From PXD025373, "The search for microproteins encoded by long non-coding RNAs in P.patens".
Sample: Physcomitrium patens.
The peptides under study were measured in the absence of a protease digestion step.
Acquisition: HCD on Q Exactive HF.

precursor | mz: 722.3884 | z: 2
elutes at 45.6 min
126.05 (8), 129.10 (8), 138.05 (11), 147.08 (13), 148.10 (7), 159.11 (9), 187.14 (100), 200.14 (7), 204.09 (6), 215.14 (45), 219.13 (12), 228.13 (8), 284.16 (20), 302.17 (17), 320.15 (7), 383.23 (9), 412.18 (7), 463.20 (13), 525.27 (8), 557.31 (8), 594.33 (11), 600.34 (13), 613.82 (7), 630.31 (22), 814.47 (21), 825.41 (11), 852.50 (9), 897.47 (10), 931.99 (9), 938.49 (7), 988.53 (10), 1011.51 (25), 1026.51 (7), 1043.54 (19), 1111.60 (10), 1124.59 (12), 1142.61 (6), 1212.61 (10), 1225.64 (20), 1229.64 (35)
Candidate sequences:
1) TISVGDKLPEANLS (prob. 0.90)
Modified residues: none
Elemental formula: C62H106N16O23
Monoisotopic mass: 1442.7617 Da
Mass error: +0.4 ppm
Explained intensity: 66%
Cleavages seen: 6 of 13
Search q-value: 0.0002
From protein: Glutaredoxin-dependent peroxiredoxin (LOC112280690, A0A2K1KSS5)
Precursor neutral mass: 1442.762 Da
Explained peaks:
a2: 187.14
b2: 215.14
y12: 1229.64
y6: 630.31
b8: 814.47
b3-H2O: 284.16
b12: 1225.64
y10: 1043.54
b3: 302.17
y2: 219.13
y11-H2O: 1124.59
b11: 1111.60
y12-NH3: 1212.61
b4-H2O: 383.23
int NL: 228.13
int PEANL: 525.27
y10-NH3: 1026.51
int PEAN: 412.18
int NL-CO: 200.14
y11: 1142.61